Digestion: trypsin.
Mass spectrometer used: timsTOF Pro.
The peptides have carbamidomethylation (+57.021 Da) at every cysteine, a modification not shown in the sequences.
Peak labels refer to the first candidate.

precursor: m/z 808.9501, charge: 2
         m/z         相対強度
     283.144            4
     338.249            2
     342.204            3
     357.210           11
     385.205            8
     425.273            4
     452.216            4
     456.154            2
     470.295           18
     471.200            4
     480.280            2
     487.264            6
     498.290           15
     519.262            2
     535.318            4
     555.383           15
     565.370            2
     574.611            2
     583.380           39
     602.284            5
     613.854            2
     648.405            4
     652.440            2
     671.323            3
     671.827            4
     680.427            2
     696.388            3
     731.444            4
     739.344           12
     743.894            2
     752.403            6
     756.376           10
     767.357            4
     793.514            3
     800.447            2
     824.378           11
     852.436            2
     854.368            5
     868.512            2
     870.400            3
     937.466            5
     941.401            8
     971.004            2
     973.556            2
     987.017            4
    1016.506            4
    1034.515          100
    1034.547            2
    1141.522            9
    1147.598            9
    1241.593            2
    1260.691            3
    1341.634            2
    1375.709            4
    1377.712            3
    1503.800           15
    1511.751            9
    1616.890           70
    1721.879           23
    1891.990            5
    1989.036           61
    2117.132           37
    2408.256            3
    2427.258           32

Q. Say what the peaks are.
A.
452.216 y4
767.357 y7
824.378 y8
937.466 y9
1034.515 y10
1147.598 y11
1260.691 y12
1375.709 y13
1503.800 y14
752.403 y14²⁺
357.210 b3
470.295 b4
583.380 b5
680.427 b6
793.514 b7
1016.506 y10-H2O
743.894 y14-NH3²⁺
565.370 b5-H2O
555.383 a5
652.440 a6
1616.890 precursor
342.204 internal DLL

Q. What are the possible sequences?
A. IKDLLPLGSIDSSMK [99%]

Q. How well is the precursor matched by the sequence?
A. Expected m/z 808.9500; deviation +0.1 ppm.

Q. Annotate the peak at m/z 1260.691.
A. That peak, m/z 1260.691, is y12: the last 12 residues (LLPLGSIDSSMK), charge 1+.